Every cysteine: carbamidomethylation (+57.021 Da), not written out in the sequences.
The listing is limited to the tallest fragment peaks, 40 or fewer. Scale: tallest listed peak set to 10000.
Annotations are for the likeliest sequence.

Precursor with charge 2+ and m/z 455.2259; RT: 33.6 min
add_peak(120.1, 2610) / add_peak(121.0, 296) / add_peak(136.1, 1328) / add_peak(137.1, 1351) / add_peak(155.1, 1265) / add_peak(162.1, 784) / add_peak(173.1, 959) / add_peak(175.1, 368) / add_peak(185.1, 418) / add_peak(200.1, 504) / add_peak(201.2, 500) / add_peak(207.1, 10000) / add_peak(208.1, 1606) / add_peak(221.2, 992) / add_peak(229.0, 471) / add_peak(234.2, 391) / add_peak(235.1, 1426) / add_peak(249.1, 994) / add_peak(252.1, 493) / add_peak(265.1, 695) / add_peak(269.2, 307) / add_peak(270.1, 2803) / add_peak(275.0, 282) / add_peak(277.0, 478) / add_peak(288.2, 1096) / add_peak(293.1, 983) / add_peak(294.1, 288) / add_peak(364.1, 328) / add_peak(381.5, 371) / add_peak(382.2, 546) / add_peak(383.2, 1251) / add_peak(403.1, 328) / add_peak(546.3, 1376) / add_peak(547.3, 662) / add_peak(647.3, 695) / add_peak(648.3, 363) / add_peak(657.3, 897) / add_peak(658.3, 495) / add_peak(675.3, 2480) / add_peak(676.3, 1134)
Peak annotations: 155.1 = y1 +K[+8.0142], 270.1 = y2 +D, 383.2 = y3 +I, 546.3 = y4 +Y, 675.3 = y5 +E, 235.1 = b2 +SF, 364.1 = b3 +E, 137.1 = y1-H2O, 252.1 = y2-H2O, 657.3 = y5-H2O, 207.1 = a2, 120.1 = imm F, 136.1 = imm Y, 547.3 = y4 iso1, 676.3 = y5 iso1
Call: SFEYIDK[+8.0142]
Probability: 0.99
Not ruled out: none
Chemical formula: C36[13C]6H60N6[15N]2O14
Calculated monoisotopic mass: 908.4371 Da
Mass error: +0.2 ppm
Explained intensity: 66%
Cleavages seen: 5 of 6
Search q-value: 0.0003
Source protein: GTP-binding protein YPT6 (YPT6, Q99260)
Residues: 97-103
Organism: Saccharomyces cerevisiae
Residues whose order the peaks leave open: S1-F2

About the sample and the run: Derived from Saccharomyces cerevisiae. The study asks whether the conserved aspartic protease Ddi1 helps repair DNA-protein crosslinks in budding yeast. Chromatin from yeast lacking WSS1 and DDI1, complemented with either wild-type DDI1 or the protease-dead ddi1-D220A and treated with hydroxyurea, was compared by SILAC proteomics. The sample: material: chromatin fraction. Cleaved with trypsin. These are HCD spectra acquired on Orbitrap Fusion. Low-resolution MS/MS; allow 0.5 m/z on fragment masses.